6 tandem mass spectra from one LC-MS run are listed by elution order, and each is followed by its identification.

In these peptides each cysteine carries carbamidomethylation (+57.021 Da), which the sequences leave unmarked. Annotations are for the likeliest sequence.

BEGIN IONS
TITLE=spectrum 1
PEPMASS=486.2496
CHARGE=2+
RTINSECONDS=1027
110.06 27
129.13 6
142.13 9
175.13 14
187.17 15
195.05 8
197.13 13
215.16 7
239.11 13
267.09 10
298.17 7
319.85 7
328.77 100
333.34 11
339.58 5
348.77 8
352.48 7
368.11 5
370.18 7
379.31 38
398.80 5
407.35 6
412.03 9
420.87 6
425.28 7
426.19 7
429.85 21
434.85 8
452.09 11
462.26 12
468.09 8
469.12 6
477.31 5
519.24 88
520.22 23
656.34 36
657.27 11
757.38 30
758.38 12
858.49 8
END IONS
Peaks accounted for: 175.13: y1, 333.34: y3, 462.26: y4, 519.24: y5, 656.34: y6, 328.77: y6++, 757.38: y7, 379.31: y7++, 858.49: y8, 429.85: y8++, 215.16: b2, 370.18: y7-H2O++, 420.87: y8-H2O++, 197.13: b2-H2O, 298.17: b3-H2O, 187.17: a2, 425.28: a4, 477.31: prec-H2O++, 110.06: Imm-H, 520.22: y5 isotope, 657.27: y6 isotope, 758.38: y7 isotope
Matches:
1. LTTHGEASR | secure
Molecular formula: C39H66N14O15
Intensity explained: 78%
Protein: Uncharacterized protein (Tb07.26A24.630, Q57X78)
Location: 137-145
Species: Trypanosoma brucei
Measured neutral mass: 970.485 Da
Order not shown by the fragments: A7-S8

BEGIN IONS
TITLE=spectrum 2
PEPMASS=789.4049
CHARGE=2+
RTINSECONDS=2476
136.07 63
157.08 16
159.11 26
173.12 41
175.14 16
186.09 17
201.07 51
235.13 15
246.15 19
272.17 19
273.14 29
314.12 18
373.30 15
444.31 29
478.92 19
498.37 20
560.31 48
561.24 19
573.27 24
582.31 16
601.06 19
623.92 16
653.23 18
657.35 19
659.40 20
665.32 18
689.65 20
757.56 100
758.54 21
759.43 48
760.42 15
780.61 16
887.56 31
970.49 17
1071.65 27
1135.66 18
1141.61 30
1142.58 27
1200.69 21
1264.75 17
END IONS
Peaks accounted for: 175.14: y1, 272.17: y2, 373.30: y3, 444.31: y4, 573.27: y5, 759.43: y6, 887.56: y7, 1135.66: y9, 1264.75: y10, 689.65: y11++, 201.07: b2, 314.12: b3, 157.08: y1-H2O, 623.92: y10-H2O++, 173.12: a2, 780.61: prec-H2O++, 159.11: Imm-W, 760.42: y6 isotope
Matches:
1. SLLETM[+15.9949]KWEATPR | secure
Molecular formula: C69H112N18O22S
Intensity explained: 42%
Protein: Cytochrome c oxidase subunit V, putative (Tb09.160.1820, Q38FK9)
Location: 144-156
Species: Trypanosoma brucei
Measured neutral mass: 1576.795 Da
Order not shown by the fragments: S1-L2, T5-M6

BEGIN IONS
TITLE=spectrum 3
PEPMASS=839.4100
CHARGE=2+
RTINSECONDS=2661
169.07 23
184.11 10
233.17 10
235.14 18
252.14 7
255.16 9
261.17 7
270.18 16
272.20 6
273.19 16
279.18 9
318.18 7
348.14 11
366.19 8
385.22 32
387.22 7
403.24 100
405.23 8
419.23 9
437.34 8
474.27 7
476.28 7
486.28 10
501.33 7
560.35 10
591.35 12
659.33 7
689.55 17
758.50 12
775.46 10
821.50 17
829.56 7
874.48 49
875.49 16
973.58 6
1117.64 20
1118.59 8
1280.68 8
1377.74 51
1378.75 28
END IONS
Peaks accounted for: 591.35: y5, 874.48: y8, 973.58: y9, 1117.64: y11, 1280.68: y12, 1377.74: y13, 689.55: y13++, 758.50: y15-H2O++, 184.11: b3-H2O, 273.19: a4, 875.49: y8 isotope, 1118.59: y11 isotope, 1378.75: y13 isotope
Matches:
1. GSGVPYGSVPADIESSR | probable
Molecular formula: C71H112N20O27
Intensity explained: 40%
Protein: Chaperone protein DNAJ, putative (Tb07.15M23.340, Q57Y63)
Location: 25-41
Species: Trypanosoma brucei
Measured neutral mass: 1676.805 Da
Order not shown by the fragments: G1-V4, G7-S8, P10-D12, I13-R17

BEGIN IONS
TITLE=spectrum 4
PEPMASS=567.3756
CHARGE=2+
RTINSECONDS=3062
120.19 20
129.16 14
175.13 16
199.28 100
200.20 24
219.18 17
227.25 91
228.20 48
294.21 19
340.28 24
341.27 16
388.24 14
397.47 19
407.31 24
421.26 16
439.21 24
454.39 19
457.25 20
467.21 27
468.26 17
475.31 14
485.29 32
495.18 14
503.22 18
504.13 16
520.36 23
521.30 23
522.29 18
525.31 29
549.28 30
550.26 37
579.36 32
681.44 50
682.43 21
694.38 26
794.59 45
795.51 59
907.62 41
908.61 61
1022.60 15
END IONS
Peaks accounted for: 388.24: y3, 525.31: y4, 681.44: y6, 794.59: y7, 907.62: y8, 454.39: y8++, 227.25: b2, 340.28: b3, 129.16: y1-H2O, 199.28: a2, 682.43: y6 isotope
Matches:
1. LLLLGVHLQK | secure
Molecular formula: C54H96N14O12
Intensity explained: 38%
Protein: Uncharacterized protein (Tb10.70.1620, Q38B62)
Location: 187-196
Species: Trypanosoma brucei
Measured neutral mass: 1132.737 Da
Order not shown by the fragments: G5-V6, L8-K10

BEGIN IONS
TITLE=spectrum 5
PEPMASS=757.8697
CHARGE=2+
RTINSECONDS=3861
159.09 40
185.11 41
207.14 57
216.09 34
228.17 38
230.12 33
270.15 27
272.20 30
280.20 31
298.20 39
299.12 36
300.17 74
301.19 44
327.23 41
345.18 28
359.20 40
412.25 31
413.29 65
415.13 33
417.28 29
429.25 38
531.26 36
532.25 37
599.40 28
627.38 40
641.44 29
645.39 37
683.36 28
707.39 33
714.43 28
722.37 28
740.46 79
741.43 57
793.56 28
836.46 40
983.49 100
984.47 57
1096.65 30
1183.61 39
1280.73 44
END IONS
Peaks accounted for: 359.20: y3, 707.39: y6, 836.46: y7, 983.49: y8, 1096.65: y9, 1183.61: y10, 1280.73: y11, 714.43: y12++, 532.25: b5, 345.18: y6-H2O++, 207.14: a2, 984.47: y8 isotope
Matches:
1. SFPSIFEFNSPSR | secure
Molecular formula: C70H99N17O21
Intensity explained: 33%
Protein: Uncharacterized protein (Tb06.4M18.520, Q584T8)
Location: 121-133
Species: Trypanosoma brucei
Measured neutral mass: 1513.725 Da
Order not shown by the fragments: F8-S10, P11-R13

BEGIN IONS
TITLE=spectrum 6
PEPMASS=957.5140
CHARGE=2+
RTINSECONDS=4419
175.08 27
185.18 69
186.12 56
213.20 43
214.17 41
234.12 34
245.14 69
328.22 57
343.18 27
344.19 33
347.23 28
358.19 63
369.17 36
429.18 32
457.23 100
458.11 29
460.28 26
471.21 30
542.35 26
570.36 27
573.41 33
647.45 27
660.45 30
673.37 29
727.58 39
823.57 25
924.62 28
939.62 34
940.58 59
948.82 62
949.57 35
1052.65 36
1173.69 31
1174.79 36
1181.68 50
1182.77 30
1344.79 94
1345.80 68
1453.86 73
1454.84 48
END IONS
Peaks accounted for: 234.12: y2, 347.23: y3, 460.28: y4, 573.41: y5, 660.45: y6, 823.57: y7, 924.62: y8, 1052.65: y9, 1181.68: y10, 1344.79: y11, 213.20: b2, 328.22: b3, 457.23: b4, 570.36: b5, 185.18: a2, 542.35: a5, 948.82: prec-H2O++, 458.11: b4 isotope, 1182.77: y10 isotope, 1345.80: y11 isotope
Matches:
1. LVDEIYEQTYSLLLSK | secure
Molecular formula: C88H140N18O29
Intensity explained: 52%
Protein: ATP-dependent zinc metallopeptidase, putative (Tb04.1D20.320, Q57Y25)
Location: 822-837
Species: Trypanosoma brucei
Measured neutral mass: 1913.013 Da
Order not shown by the fragments: L1-V2, S15-K16

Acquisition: Organism(s): Trypanosoma brucei. Experimental condition: strain: procyclic form 29-13; material: mitochondrial extract; extract: streptavidin pulldown of biotinylated proteins; genotype: RESC6-TurboID, RESC14 RNAi. Digestion protease: trypsin. Acquired on Orbitrap Fusion Lumos with HCD. Fragment masses are of low resolution, good to about 0.5 m/z.